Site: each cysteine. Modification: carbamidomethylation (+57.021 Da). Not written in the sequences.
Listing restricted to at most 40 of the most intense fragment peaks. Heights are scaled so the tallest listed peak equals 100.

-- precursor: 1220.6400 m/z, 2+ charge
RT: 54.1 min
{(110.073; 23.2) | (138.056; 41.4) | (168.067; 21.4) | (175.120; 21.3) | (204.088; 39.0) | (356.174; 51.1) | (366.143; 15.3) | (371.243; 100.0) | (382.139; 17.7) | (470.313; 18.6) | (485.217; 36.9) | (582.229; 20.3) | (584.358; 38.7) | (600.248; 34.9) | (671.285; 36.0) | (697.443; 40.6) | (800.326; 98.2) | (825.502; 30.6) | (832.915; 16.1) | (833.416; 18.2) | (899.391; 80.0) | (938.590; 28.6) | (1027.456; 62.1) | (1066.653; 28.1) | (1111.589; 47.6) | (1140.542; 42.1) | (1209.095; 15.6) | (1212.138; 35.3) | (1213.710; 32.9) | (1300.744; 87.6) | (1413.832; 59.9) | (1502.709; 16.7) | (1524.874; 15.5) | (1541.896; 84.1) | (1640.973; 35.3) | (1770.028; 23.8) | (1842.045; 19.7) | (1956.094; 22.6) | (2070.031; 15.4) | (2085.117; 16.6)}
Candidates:
- AFHEDAEVQLSFQLQINVPVR	firm
PTMs: none; Calculated monoisotopic mass: 2439.2547 Da; Precursor error: +4.4 ppm; Share of listed intensity explained: 87%; From protein: Platelet-derived growth factor receptor beta (PDGFRB, P09619); Protein positions: 398-418; Organism: Homo sapiens; Observed mass: 2439.265 Da; Order not shown by the fragments: A1-F2, P19-V20
Matched peaks:
110.07: H immonium
175.12: y_1
356.17: b_3
371.24: y_3
382.14: internal HED
470.31: y_4
485.22: b_4
582.23: b_5-H2O
584.36: y_5
600.25: b_5
671.29: b_6
697.44: y_6
800.33: b_7
825.50: y_7
899.39: b_8
938.59: y_8
1027.46: b_9
1066.65: y_9
1111.59: y_19++
1140.54: b_10
1212.14: precursor-NH3++
1213.71: y_10
1300.74: y_11
1413.83: y_12
1502.71: b_13
1524.87: y_13-NH3
1541.90: y_13
1640.97: y_14
1770.03: y_15
1956.09: y_17
2070.03: b_18
2085.12: y_18

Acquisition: Material from Homo sapiens was analysed. Protease used: trypsin. MS2 fragmentation method: HCD.